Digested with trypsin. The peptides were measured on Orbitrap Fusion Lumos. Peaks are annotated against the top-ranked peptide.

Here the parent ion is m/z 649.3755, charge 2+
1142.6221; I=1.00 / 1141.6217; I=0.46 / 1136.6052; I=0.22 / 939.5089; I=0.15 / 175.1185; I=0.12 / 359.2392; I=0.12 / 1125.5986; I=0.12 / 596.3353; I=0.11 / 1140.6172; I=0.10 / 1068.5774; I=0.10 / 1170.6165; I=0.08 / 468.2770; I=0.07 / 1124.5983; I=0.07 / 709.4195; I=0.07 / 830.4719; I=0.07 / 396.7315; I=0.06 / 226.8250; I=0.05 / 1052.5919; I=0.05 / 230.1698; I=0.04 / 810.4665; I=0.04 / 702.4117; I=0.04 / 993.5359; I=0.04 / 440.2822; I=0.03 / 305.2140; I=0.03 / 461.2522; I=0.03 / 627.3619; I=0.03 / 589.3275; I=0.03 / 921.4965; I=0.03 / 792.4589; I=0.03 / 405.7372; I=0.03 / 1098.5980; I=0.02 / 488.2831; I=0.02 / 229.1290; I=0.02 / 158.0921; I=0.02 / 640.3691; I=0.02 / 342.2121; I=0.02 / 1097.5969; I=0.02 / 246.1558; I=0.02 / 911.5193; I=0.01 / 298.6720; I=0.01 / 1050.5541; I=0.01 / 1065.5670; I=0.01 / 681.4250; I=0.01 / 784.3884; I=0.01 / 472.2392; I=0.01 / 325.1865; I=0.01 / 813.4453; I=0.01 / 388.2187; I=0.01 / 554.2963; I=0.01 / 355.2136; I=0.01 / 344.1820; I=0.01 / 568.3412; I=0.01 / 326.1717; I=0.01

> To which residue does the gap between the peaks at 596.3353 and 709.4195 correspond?
Peak-to-peak difference 113.0842; matches leucine or isoleucine (L/I), residue mass 113.0841.

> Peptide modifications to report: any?
Yes. What should be reported: a TMTpro tag on the N-terminus.

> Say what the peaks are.
y1	175.1185
y2	246.1558
y3	359.2392
y4	488.2831
y5	589.3275
y6	702.4117
y7	830.4719
b1	468.2770
b2	596.3353
b3	709.4195
b4	810.4665
b5	939.5089
b6	1052.5919
y1-NH3	158.0921
y2-NH3	229.1290
y3-NH3	342.2121
y7-NH3	813.4453
b4-H2O	792.4589
b5-H2O	921.4965
a1	440.2822
a2	568.3412
a3	681.4250
a5	911.5193
p-H2O++	640.3691
int(LTE-H2O)	326.1717
int(LTE)	344.1820
int(QLTE)	472.2392
tag ion	305.2140

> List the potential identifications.
[TMTpro]-YQLTELAR - confident

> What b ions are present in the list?
b1, b2, b3, b4, b5 and b6.

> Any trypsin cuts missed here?
Missed cleavages: none.

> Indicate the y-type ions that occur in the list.
y1, y2, y3, y4, y5, y6 and y7.